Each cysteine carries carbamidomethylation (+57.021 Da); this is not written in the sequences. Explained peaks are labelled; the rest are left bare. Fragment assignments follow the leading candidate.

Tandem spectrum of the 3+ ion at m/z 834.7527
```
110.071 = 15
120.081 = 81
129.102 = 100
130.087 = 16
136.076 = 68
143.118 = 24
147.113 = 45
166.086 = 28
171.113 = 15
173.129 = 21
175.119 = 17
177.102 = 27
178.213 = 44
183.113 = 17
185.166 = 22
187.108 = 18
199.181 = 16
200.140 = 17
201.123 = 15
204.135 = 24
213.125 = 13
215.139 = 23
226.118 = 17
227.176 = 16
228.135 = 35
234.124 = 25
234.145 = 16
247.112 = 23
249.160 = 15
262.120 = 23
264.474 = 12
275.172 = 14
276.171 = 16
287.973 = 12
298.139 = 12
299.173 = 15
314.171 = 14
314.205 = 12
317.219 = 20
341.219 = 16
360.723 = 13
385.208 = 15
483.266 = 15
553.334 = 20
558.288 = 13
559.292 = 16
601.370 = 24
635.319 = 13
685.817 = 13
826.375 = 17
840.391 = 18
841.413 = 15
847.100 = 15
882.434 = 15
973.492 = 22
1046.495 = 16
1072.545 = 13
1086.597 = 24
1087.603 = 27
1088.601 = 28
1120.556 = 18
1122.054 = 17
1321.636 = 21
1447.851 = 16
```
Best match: no reliable match
Measured neutral mass: 2501.236 Da

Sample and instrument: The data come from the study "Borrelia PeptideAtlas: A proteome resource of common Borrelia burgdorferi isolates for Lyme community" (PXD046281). The sample material stems from Borreliella burgdorferi. Sample details: run type: fraction series; strain: B31-5A4; extract: total proteome, high pH reversed-phase fractionation; fraction: fraction 9.